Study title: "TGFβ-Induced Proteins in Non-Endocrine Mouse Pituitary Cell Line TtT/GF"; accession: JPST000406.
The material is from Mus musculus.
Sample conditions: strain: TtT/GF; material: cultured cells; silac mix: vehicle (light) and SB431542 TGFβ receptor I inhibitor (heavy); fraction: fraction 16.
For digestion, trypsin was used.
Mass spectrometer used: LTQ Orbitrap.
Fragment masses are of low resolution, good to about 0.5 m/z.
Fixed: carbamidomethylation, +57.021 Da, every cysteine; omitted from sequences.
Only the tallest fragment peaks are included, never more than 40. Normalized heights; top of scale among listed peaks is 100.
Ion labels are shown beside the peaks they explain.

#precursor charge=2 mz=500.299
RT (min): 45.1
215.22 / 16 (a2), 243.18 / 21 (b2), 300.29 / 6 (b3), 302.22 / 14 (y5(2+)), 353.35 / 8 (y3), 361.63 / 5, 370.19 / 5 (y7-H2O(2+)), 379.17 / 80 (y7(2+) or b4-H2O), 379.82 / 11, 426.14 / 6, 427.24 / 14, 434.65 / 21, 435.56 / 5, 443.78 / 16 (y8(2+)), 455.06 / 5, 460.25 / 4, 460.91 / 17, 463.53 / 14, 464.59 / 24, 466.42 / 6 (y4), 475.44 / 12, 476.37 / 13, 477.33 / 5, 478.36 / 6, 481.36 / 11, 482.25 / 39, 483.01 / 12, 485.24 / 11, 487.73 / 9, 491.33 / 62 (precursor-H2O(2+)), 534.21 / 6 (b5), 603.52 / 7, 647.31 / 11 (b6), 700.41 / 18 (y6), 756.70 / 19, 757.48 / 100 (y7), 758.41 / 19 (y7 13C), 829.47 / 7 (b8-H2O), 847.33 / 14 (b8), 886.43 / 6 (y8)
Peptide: LEGPHLSLK(+6)
Confidence: 99%
Also possible: none found
PTMs: a heavy SILAC label on K9
Calculated monoisotopic mass: 998.5856 Da
Backbone bonds with an ion: 7 of 8
From protein: AHNAK nucleoprotein (Ahnak, E9Q616)
Protein positions: 5053-5061
Species: Mus musculus